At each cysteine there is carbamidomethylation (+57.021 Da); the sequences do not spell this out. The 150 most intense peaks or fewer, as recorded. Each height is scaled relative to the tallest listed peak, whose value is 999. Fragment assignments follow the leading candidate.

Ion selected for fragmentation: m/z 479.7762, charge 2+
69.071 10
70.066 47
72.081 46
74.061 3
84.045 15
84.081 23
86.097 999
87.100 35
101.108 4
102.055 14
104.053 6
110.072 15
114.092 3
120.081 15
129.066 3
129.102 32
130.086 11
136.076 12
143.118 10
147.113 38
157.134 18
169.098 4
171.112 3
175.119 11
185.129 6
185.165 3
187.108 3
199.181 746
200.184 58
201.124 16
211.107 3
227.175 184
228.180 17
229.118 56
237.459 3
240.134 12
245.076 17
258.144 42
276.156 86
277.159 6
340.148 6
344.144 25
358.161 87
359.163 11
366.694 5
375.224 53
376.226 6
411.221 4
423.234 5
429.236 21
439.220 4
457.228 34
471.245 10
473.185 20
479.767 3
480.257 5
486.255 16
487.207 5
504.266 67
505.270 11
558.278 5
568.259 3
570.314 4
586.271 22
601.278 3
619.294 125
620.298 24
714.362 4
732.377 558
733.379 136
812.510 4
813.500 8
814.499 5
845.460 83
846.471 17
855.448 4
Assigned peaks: 86.10 Imm-L/I, 199.18 a2, 732.38 y6, 227.18 b2, 733.38 y6 M+1, 619.29 y5, 358.16 IDE internal, 276.16 y2, 845.46 y7, 504.27 y4, 200.18 a2 M+1, 229.12 ID internal, 375.22 y3, 72.08 Imm-V, 258.14 y2-H2O, 147.11 y1, 87.10 Imm-L/I M+1, 457.23 IDEV internal, 129.10 y1-H2O, 344.14 DEV internal, 620.30 y5 M+1, 84.08 Imm-K-NH3, 473.19 DEVE internal, 846.47 y7 M+1, 228.18 b2 M+1, 245.08 DE internal, 201.12 ID-CO internal, 486.26 y4-H2O, 84.05 Imm-E-H2O, 102.06 Imm-E, 130.09 y1-NH3, 359.16 IDE internal M+1, 505.27 y4 M+1, 471.25 IIDE internal, 340.15 IDE-H2O internal, 376.23 y3 M+1, 277.16 y2 M+1, 366.69 y6^2, 423.23 y7^2, 714.36 y6-H2O, 101.11 Imm-K, 601.28 y5-H2O
Sequence: LIIDEVEK
Confidence in the match: low, 60%
Alternatives: LILDEVEK, very low, 35%
Mass alone cannot separate the I and L versions.

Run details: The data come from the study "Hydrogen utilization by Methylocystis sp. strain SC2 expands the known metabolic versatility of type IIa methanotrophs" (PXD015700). Organism of origin: Methylocystis hydrogenophila. The study tests whether the type IIa methanotroph Methylocystis sp. strain SC2 can use hydrogen together with methane to raise biomass and protein yield. Cultures were grown at different CH4/O2 ratios with or without added H2, and their proteomes were compared by label-free proteomics. Experimental condition: strain: SC2; material: cells. Proteins were cut into peptides with trypsin. Recorded on Q Exactive.